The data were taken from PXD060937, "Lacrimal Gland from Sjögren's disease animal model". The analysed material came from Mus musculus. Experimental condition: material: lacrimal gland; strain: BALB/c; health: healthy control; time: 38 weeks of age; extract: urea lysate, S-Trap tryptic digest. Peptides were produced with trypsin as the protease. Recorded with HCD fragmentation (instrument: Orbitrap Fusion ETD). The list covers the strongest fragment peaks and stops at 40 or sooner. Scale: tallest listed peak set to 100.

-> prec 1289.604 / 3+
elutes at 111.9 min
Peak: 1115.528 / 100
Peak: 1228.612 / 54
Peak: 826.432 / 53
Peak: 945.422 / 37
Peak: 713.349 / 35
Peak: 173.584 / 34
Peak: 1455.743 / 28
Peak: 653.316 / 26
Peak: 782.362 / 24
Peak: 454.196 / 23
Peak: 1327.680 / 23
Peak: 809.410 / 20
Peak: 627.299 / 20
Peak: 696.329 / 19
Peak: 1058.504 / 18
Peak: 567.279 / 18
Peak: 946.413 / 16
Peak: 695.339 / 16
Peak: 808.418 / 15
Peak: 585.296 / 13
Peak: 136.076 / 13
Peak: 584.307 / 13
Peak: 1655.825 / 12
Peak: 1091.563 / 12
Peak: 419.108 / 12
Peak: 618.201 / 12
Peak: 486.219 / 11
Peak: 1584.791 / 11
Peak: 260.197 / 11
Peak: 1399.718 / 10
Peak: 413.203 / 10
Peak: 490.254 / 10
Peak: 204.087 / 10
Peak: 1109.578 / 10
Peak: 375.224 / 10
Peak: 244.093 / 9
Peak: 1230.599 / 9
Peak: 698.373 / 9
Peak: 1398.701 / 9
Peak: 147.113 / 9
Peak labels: 147.113 y1; 260.197 y2; 375.224 y3; 490.254 y4; 653.316 y5; 782.362 y6; 945.422 y7; 1058.504 y8; 1115.528 y9; 1228.612 y10; 1327.680 y11; 1398.701 y12; 1455.743 y13; 1584.791 y14; 1655.825 y15; 584.307 b5; 713.349 b6; 826.432 b7; 1109.578 b10; 454.196 b4-NH3; 567.279 b5-NH3; 695.339 b6-H2O; 696.329 b6-NH3; 808.418 b7-H2O; 809.410 b7-NH3; 1091.563 b10-H2O; 244.093 internal-QD; 413.203 internal-PSVE; 419.108 internal-DPC[Methylthio]G; 486.219 internal-QDLE; 618.201 internal-PC[Methylthio]GDAQ; 627.299 internal-PSVEVD; 136.076 imm. Y
Likeliest peptide: QVQDLELPSVEVDPC[Methylthio]GDAQAAAEGAVLGLYEYDDLK
Confidence in the match: 99%
Modifications: methylthio (MMTS) blocking on C15
Chemical formula: C167H260N40O61S2
Calculated mass: 3865.7914 Da
Share of listed intensity explained: 87%
Bond coverage: 19 of 35
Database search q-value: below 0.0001
Source protein: Cytosol aminopeptidase (Lap3, Q9CPY7)
Protein positions: 131-166
Protein's organism: Mus musculus